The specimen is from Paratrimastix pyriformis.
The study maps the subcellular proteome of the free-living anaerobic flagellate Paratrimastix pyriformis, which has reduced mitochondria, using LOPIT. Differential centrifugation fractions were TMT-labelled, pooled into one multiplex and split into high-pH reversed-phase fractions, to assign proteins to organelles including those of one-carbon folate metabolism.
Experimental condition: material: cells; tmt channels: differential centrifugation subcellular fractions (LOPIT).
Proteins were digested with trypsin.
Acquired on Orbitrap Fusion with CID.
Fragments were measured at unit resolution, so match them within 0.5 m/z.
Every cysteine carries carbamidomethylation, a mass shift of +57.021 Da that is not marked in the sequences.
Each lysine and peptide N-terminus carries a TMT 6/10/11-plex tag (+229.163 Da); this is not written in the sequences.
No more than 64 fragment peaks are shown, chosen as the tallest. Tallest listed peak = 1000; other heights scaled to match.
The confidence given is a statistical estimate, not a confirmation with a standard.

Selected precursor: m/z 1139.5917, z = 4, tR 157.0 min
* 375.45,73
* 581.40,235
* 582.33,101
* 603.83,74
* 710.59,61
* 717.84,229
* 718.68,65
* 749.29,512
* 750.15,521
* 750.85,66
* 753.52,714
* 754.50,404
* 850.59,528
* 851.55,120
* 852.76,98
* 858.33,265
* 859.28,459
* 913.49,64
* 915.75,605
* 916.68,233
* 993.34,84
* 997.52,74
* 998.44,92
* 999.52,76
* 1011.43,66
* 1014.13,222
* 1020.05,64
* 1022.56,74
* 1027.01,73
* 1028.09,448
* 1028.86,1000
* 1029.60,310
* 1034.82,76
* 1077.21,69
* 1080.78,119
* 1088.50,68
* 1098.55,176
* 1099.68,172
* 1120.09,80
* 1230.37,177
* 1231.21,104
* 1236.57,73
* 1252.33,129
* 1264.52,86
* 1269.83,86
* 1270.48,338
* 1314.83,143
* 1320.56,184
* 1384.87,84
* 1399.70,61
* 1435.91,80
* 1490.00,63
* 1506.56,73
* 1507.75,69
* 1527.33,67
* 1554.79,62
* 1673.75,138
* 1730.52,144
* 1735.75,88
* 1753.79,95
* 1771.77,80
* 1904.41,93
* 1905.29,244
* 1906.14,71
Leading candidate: RVPLPEGLDLDAPINPQPPEDDFAM(ox)AQGDITFTPAPPVLR [0.90]
Precursor error: +1.5 ppm
Matched intensity: 37%
Bonds covered: 11 of 39
Neutral mass: 4554.338 Da
Order not shown by the fragments: R1-D9, L10-D11, P13-I14, P16-Q17, P18-I30, P34-A35, P36-R40
Fragment matches:
* 375.45,73 [y7^2]
* 581.40,235 [y5]
* 582.33,101 [unassigned]
* 603.83,74 [b9^2]
* 710.59,61 [unassigned]
* 717.84,229 [b11^2]
* 718.68,65 [unassigned]
* 749.29,512 [y7]
* 750.15,521 [unassigned]
* 750.85,66 [unassigned]
* 753.52,714 [b12^2]
* 754.50,404 [unassigned]
* 850.59,528 [y8]
* 851.55,120 [y8 iso1]
* 852.76,98 [unassigned]
* 858.33,265 [b14^2]
* 859.28,459 [unassigned]
* 913.49,64 [unassigned]
* 915.75,605 [b15^2]
* 916.68,233 [unassigned]
* 993.34,84 [unassigned]
* 997.52,74 [y9]
* 998.44,92 [unassigned]
* 999.52,76 [unassigned]
* 1011.43,66 [unassigned]
* 1014.13,222 [unassigned]
* 1020.05,64 [unassigned]
* 1022.56,74 [unassigned]
* 1027.01,73 [unassigned]
* 1028.09,448 [b17^2]
* 1028.86,1000 [unassigned]
* 1029.60,310 [unassigned]
* 1034.82,76 [unassigned]
* 1077.21,69 [unassigned]
* 1080.78,119 [y20-H2O^2 or y10-H2O]
* 1088.50,68 [unassigned]
* 1098.55,176 [y10]
* 1099.68,172 [unassigned]
* 1120.09,80 [unassigned]
* 1230.37,177 [unassigned]
* 1231.21,104 [unassigned]
* 1236.57,73 [unassigned]
* 1252.33,129 [unassigned]
* 1264.52,86 [unassigned]
* 1269.83,86 [unassigned]
* 1270.48,338 [unassigned]
* 1314.83,143 [unassigned]
* 1320.56,184 [unassigned]
* 1384.87,84 [unassigned]
* 1399.70,61 [unassigned]
* 1435.91,80 [unassigned]
* 1490.00,63 [unassigned]
* 1506.56,73 [unassigned]
* 1507.75,69 [unassigned]
* 1527.33,67 [unassigned]
* 1554.79,62 [unassigned]
* 1673.75,138 [unassigned]
* 1730.52,144 [unassigned]
* 1735.75,88 [unassigned]
* 1753.79,95 [unassigned]
* 1771.77,80 [unassigned]
* 1904.41,93 [b33^2]
* 1905.29,244 [unassigned]
* 1906.14,71 [unassigned]